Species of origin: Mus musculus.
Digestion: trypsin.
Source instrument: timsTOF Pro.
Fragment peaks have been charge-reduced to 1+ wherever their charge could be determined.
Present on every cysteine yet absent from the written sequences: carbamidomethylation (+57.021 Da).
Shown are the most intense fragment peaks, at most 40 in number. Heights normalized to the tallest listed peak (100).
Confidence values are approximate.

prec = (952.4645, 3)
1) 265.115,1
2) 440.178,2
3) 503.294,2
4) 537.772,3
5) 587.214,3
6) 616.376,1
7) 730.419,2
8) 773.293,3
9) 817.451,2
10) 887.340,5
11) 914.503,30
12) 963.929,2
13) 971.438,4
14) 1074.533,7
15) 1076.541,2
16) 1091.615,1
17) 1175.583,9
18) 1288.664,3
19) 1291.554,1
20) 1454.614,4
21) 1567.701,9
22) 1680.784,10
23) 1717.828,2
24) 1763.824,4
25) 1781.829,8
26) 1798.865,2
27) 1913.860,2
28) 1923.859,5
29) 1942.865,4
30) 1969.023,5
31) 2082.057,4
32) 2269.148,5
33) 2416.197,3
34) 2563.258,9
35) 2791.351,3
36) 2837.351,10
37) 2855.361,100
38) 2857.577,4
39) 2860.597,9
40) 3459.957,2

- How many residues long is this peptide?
  A total of 24 residues.

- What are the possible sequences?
  1) YEFM(+15.99)WNPHLGYILTCPSNLGTGLR - probable, 90%

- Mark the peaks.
  265.115  a2
440.178  b3
503.294  y5
537.772  y10(2+)
587.214  b4
616.376  y6
730.419  y7
773.293  b5
817.451  y8
887.340  b6
914.503  y9
971.438  b15(2+)
1074.533  y10
1175.583  y11
1288.664  y12
1291.554  b10
1454.614  b11
1567.701  b12
1680.784  b13
1717.828  b14-CH4SO
1763.824  b14-H2O
1781.829  b14
1923.859  b15-H2O
1969.023  y18
2269.148  y20
2416.197  y21
2563.258  y22
2855.361  p

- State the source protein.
  Creatine kinase B-type (Ckb, Q04447), residues 269 to 292.

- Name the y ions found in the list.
  y5, y6, y7, y8, y9, y10, y11, y12, y18, y20, y21 and y22.

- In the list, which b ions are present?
  b3, b4, b5, b6, b10, b11, b12, b13, b14 and b15.

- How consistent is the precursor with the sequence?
  Expected m/z 952.4596; deviation +5.1 ppm.